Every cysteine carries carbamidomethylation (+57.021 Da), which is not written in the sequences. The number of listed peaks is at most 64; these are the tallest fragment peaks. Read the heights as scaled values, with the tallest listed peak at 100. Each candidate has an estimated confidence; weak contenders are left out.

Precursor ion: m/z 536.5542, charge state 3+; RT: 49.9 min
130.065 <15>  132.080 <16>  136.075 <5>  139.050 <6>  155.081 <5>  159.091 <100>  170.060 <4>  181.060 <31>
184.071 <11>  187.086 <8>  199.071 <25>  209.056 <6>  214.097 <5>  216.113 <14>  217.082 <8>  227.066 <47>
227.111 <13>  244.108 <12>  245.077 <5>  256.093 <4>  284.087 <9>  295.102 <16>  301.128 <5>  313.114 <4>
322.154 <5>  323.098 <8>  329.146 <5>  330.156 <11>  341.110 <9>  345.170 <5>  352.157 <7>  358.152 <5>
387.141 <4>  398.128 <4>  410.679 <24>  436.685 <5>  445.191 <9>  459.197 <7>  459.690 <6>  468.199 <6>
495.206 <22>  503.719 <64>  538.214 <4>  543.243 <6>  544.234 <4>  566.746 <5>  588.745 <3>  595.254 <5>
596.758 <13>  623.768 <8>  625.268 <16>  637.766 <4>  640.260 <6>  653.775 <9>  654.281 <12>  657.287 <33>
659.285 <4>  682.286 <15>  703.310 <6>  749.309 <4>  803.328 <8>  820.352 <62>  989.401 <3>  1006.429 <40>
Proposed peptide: EDGGGWWYNRCHA 0.99
Modified residues: only the fixed ones
Elemental formula: C70H90N22O21S
Error: +2.2 ppm
Matched intensity: 68%
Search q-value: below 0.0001
Source protein: Fibrinogen beta chain (FGB, P02675)
Position in protein: 427-439
Termini: one end was not made by the enzyme
Order taken from the database: E1-D2, H12-A13
Assigned peaks:
159.09  imm(W)
503.72  y7++
820.35  y6
227.07  b2-H2O
1006.43  y7
657.29  y5
410.68  y6++
495.21  y7-NH3++
625.27  y9++
682.29  y11++
216.11  internal-GW-CO
227.11  y2
596.76  y8++
244.11  internal-GW
654.28  y10++ 13C
653.78  y10++
284.09  b3-H2O
341.11  b4-H2O
217.08  a2
803.33  y6-NH3
640.26  y5-NH3
543.24  y4
358.15  internal-GGGW
245.08  b2
329.15  y5++
136.08  imm(Y)
301.13  internal-GGW
387.14  y3
398.13  b5-H2O
989.40  y7-NH3

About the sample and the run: The sample under study is from Homo sapiens. Conditioned media (48 h supplement-free culture or L-PRF), 3 kDa ultrafiltration, BCA assay, 10 µg protein trypsin digested; 0.5 µg peptides on Ultimate 3000 nano-LC with Orbitrap Exploris 480, label-free quantitation. Experimental condition: material: L-PRF conditioned medium; extract: conditioned medium, 3 kDa ultrafiltration. Enzyme: trypsin. Frag. method: HCD.